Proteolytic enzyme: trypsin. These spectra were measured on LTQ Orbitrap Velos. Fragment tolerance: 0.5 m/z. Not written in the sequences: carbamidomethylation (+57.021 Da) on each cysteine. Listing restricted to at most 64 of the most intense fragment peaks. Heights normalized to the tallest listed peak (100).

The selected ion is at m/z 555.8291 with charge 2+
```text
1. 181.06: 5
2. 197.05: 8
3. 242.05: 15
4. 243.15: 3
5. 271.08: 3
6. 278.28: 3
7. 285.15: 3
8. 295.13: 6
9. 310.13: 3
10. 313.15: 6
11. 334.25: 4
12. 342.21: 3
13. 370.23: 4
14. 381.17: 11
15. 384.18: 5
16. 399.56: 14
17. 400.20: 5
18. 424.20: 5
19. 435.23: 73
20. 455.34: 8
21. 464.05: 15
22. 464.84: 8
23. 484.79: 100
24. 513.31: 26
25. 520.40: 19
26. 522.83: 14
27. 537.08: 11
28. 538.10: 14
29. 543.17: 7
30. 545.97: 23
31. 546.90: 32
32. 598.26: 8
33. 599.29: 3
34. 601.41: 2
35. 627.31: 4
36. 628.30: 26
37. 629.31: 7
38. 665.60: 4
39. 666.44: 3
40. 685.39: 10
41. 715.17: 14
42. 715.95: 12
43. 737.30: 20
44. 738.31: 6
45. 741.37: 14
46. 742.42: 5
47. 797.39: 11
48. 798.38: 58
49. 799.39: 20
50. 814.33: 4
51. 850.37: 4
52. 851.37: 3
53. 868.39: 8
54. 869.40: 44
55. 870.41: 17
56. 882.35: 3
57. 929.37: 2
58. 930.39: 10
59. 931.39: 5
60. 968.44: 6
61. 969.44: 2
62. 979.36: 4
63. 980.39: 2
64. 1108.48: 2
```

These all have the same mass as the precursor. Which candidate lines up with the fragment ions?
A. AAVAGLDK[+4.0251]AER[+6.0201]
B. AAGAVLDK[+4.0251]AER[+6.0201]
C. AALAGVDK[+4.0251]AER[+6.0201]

It is A, AAVAGLDK[+4.0251]AER[+6.0201]. Matched fragment ions of the b and y series: 18 for A, 13 for B and 11 for C.

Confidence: 99%
Ion assignments: {"y(1)": 181.06, "b(3)": 242.05, "a(4)": 285.15, "b(4)-18": 295.13, "y(2)": 310.13, "b(4)": 313.15, "a(5)": 342.21, "b(5)": 370.23, "y(3)": 381.17, "y(7)^2+": 399.56, "y(8)^2+": 435.23, "y(9)^2+": 484.79, "y(4)": 513.31, "y(10)^2+": 520.40, "p-18^2+": 546.90, "b(7)": 598.26, "b(7) isotope": 599.29, "y(5)": 628.30, "y(5) isotope": 629.31, "y(6)": 741.37, "y(6) isotope": 742.42, "y(7)": 798.38, "y(7) isotope": 799.39, "y(8)": 869.40, "y(8) isotope": 870.41, "b(10)": 930.39, "b(10) isotope": 931.39, "y(9)": 968.44, "y(9) isotope": 969.44}